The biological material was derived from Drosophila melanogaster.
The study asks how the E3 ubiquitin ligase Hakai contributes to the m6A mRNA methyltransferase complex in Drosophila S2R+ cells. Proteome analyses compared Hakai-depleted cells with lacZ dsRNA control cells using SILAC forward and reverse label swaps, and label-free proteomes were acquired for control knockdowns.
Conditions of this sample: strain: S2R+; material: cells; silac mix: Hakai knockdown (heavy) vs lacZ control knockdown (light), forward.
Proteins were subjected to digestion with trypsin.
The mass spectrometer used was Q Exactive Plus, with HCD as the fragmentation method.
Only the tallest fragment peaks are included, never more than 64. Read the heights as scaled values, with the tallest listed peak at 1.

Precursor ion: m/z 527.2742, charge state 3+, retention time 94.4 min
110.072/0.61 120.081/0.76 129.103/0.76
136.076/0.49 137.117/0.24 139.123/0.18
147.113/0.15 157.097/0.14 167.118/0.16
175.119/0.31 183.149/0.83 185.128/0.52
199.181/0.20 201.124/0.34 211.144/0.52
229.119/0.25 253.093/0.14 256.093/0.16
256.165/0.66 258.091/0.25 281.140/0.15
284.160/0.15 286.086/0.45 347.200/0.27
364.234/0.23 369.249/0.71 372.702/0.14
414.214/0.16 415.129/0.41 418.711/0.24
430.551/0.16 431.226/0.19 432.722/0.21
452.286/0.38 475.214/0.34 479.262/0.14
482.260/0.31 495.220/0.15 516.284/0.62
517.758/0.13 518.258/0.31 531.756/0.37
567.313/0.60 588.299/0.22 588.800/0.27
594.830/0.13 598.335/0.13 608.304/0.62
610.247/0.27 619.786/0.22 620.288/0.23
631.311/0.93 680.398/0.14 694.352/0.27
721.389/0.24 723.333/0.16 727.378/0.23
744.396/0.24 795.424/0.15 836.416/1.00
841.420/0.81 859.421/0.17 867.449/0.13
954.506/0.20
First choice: ILHDEIDLDM(+15.99)LAR(+10.01)
Reliability: confident
Other contenders: none
Calculated monoisotopic mass: 1578.7951 Da; Mass error: +3.6 ppm; Explained intensity: 49%
Fragment matches: 110.072 is imm. H; 167.118 is y1-H2O; 185.128 is y1; 199.181 is a2; 201.124 is internal ID-CO; 229.119 is internal ID; 253.093 is internal HD; 256.165 is y2; 364.234 is b3; 369.249 is y3; 372.702 is y6^2+; 418.711 is b7^2+; 452.286 is y4-CH4SO; 479.262 is b4; 495.220 is internal LHDE; 516.284 is y4; 567.313 is y5-CH4SO; 608.304 is b5; 631.311 is y5; 680.398 is y6-CH4SO; 721.389 is b6; 744.396 is y6; 795.424 is y7-CH4SO; 836.416 is b7; 841.420 is y7-H2O; 859.421 is y7